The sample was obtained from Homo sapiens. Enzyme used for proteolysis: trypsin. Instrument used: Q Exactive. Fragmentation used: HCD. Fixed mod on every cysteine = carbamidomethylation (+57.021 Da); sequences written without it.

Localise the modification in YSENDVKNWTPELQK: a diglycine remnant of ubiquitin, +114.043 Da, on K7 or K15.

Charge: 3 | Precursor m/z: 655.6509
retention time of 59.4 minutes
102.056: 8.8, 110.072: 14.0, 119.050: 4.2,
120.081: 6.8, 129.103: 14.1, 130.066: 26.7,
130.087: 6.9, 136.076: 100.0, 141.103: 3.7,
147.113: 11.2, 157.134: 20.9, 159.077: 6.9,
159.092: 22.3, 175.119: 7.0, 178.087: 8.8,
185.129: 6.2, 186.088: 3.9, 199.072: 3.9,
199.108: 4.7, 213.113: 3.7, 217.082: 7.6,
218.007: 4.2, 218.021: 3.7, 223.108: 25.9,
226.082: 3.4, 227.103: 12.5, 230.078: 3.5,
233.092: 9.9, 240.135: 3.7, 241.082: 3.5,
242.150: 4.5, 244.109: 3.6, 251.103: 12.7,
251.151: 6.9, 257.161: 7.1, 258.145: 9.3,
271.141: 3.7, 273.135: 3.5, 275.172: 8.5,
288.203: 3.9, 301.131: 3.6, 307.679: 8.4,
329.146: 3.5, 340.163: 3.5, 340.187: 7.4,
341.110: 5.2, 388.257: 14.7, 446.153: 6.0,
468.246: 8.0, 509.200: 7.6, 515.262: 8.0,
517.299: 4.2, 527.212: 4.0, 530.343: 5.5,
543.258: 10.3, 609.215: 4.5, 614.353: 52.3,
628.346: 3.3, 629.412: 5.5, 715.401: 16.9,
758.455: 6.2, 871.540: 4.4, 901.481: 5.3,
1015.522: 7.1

The site is K7: YSENDVK(gg)NWTPELQK. The assignment to K7 agrees with y3 at 388.257, y5 at 614.353 and y6 at 715.401, while the assignment to K15 does not.

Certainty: 0.99
Assigned peaks: Imm-E = 102.056; y1-H2O = 129.103; y1-NH3 = 130.087; Imm-Y = 136.076; y1 = 147.113; Imm-W = 159.092; internal SE-H2O = 199.072; internal TP = 199.108; internal SE = 217.082; a2 = 223.108; internal PE = 227.103; internal ND = 230.078; b2-H2O = 233.092; internal LQ = 242.150; b2 = 251.103; y2-H2O = 257.161; y2-NH3 = 258.145; internal NW-CO = 273.135; y2 = 275.172; internal NW = 301.131; y5^2 = 307.679; internal NDV = 329.146; internal PEL = 340.187; y3 = 388.257; internal SEND = 446.153; internal PELQ = 468.246; y4 = 517.299; b5 = 609.215; y5 = 614.353; y6 = 715.401; y7 = 901.481; y8 = 1015.522